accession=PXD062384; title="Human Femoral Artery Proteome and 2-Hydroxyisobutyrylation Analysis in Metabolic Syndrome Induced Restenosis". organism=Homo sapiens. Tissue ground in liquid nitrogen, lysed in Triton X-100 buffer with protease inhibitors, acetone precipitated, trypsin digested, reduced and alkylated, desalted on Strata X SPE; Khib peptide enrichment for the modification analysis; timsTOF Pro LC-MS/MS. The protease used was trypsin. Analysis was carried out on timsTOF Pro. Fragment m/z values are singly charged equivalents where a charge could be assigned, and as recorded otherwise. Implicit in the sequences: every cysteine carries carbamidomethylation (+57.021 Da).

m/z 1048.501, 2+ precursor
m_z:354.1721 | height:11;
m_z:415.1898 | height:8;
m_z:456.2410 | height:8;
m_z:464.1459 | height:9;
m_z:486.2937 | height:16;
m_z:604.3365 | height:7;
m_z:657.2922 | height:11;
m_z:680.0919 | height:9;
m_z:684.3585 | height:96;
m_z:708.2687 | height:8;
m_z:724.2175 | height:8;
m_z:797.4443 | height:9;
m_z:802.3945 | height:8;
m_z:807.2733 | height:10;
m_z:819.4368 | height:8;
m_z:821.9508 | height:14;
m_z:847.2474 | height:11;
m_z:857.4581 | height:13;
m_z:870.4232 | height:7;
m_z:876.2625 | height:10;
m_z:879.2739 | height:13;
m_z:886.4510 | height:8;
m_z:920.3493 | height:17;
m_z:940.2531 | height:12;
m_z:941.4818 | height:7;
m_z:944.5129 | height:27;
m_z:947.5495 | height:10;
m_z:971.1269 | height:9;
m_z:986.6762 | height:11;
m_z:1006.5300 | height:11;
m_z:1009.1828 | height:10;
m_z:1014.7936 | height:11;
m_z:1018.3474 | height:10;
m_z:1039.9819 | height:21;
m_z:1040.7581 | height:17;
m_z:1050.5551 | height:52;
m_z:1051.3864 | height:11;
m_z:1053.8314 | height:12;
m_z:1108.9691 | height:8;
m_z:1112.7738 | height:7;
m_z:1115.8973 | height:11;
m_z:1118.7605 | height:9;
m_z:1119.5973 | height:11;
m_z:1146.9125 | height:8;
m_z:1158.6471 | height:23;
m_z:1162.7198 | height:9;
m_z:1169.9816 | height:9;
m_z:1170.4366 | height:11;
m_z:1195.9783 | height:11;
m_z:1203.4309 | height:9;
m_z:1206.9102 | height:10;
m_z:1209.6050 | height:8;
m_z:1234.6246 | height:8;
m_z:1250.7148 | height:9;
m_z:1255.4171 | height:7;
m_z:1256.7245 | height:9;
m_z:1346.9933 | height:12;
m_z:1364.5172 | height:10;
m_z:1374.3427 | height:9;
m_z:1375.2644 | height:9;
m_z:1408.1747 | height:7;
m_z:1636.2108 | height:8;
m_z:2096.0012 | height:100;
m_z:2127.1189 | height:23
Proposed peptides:
1. CTSDMETILTFIPQFHR	90%
Modified residues: only the fixed ones; Formula: C92H142N24O28S2; Theoretical neutral mass: 2094.9867 Da; Matched intensity: 34%; Cleavages seen: 5 of 16; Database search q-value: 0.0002; Protein match: Multimerin-1 (MMRN1, Q13201); Residues whose order the peaks leave open: C1-D4, M5-I8, L9-T10, P13-R17
Marked peaks: b4 464.1459, y5 684.3585, y6 797.4443, b7-H2O 807.2733, b8-H2O 920.3493, y7 944.5129, prec-NH3++ 1039.9819, y9 1158.6471, prec 2096.0012